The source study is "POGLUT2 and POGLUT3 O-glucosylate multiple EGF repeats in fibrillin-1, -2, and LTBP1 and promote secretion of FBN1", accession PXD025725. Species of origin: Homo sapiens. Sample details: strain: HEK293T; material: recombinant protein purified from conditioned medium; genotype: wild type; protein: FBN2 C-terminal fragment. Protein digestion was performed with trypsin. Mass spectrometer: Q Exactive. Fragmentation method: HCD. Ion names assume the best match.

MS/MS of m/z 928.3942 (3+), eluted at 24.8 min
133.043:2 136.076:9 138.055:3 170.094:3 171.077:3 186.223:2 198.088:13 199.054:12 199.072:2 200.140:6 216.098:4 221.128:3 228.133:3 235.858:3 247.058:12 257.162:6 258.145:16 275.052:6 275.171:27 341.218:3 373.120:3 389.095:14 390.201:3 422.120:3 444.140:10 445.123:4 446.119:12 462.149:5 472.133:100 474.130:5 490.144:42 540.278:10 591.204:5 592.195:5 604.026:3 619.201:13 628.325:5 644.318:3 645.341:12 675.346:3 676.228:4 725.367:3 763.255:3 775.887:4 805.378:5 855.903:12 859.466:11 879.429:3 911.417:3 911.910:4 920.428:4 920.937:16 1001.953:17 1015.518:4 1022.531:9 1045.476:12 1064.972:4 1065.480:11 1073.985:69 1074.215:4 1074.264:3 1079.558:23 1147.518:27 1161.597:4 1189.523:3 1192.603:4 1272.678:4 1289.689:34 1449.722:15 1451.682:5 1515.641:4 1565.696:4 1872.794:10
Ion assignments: {"275.171": "y2", "390.201": "y3", "675.346": "y5", "859.466": "y7", "1022.531": "y8", "1079.558": "y9", "540.278": "y9 2+", "1289.689": "y11", "645.341": "y11 2+", "1449.722": "y12", "725.367": "y12 2+", "775.887": "y13 2+", "855.903": "y14 2+", "920.428": "y15 2+", "1001.953": "y16 2+", "1045.476": "y17 2+", "1073.985": "y18 2+", "1147.518": "y19 2+", "275.052": "b2", "389.095": "b3", "490.144": "b4", "257.162": "y2-H2O", "258.145": "y2-NH3", "1272.678": "y11-NH3", "911.417": "y15-H2O 2+", "911.910": "y15-NH3 2+", "1064.972": "y18-H2O 2+", "1065.480": "y18-NH3 2+", "1189.523": "y20-NH3 2+", "472.133": "b4-H2O", "619.201": "b5-H2O", "676.228": "b6-H2O", "763.255": "b7-H2O", "247.058": "a2", "462.149": "a4", "198.088": "internal-NT-H2O", "216.098": "internal-NT", "422.120": "internal-C(cam)TC(cam)", "133.043": "C(cam) immonium", "136.076": "Y immonium"}
Peptide call: C(pyrocam)MNTFGSYEC(cam)TC(cam)PIGYALREDQK [75%]; or anything else [25%]
Neutral mass: 2782.161 Da